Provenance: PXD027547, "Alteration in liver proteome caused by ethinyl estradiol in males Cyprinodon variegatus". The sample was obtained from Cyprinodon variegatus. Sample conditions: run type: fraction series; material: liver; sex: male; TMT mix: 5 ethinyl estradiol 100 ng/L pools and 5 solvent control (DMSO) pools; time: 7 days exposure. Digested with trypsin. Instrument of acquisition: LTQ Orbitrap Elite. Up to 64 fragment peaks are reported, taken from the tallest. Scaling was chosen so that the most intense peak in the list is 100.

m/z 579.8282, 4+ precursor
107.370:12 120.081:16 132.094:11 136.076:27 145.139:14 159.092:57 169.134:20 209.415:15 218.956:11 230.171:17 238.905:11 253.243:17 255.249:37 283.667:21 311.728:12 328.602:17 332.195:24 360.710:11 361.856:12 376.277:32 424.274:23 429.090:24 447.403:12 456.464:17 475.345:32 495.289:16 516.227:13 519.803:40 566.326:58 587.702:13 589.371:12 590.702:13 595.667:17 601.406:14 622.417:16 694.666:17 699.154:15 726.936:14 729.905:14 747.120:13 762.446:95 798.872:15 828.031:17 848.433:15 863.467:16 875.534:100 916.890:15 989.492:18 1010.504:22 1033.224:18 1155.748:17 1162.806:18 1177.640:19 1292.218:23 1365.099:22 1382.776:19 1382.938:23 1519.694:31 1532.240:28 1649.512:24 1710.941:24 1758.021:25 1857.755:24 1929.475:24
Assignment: (tmt)-GHAAPVLYAAWAEAGFVK(tmt) - 0.99
Modifications: a TMT 6/10/11-plex tag on the N-terminus and a TMT 6/10/11-plex tag on K18 | Share of listed intensity explained: 38% | Cleavages seen: 9 of 17 | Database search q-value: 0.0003 | From protein: Transketolase (A0A3Q2CQS2) | Location: 76-93 | Taxon: Cyprinodon variegatus | Residues the ladder does not order: G1-A3, A9-G15
Ion assignments: 376.277 = y1, 475.345 = y2, 622.417 = y3, 495.289 = b3, 566.326 = b4, 283.667 = b4^2, 332.195 = b5^2, 762.446 = b6, 875.534 = b7, 519.803 = b8^2, 120.081 = immonium F, 136.076 = immonium Y, 159.092 = immonium W, 230.171 = cleaved tag